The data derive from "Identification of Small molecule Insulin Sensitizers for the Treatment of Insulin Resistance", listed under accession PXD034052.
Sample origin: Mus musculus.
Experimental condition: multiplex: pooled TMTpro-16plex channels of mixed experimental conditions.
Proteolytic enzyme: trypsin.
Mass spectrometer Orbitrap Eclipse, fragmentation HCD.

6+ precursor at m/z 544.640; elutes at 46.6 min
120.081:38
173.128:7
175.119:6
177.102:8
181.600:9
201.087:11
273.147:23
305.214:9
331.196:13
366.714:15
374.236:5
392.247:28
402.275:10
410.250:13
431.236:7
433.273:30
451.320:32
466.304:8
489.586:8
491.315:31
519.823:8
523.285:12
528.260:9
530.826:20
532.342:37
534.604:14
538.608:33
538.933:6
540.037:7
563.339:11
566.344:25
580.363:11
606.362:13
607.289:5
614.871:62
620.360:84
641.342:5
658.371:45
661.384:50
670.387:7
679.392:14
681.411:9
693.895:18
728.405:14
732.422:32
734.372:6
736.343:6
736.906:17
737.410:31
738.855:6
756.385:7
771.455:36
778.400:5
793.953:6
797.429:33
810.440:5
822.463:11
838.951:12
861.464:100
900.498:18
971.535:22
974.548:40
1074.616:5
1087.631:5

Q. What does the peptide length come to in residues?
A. It contains 25 residues.

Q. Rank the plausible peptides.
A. {"(+304.21)-VLRPPGGGSNFSLGFDEPAEQPVRK(+304.21)": 0.90}

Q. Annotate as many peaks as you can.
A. b10++ 620.36, y8++ 614.87, immonium F 120.08, y1+ 451.32, b12++ 737.41, b7++ 491.32, y7++ 566.34, y6++ 530.83, b11++ 693.90, y10++ 736.91, b12-H2O++ 728.41, y9++ 679.39, y8+++ 410.25, y8-NH3++ 606.36, y12++ 838.95, b9++ 563.34, b14++ 822.46, y4++ 402.28, tag ion 305.21, y5++ 466.30, b8++ 519.82, y9-H2O++ 670.39, b13++ 793.95, y11++ 810.44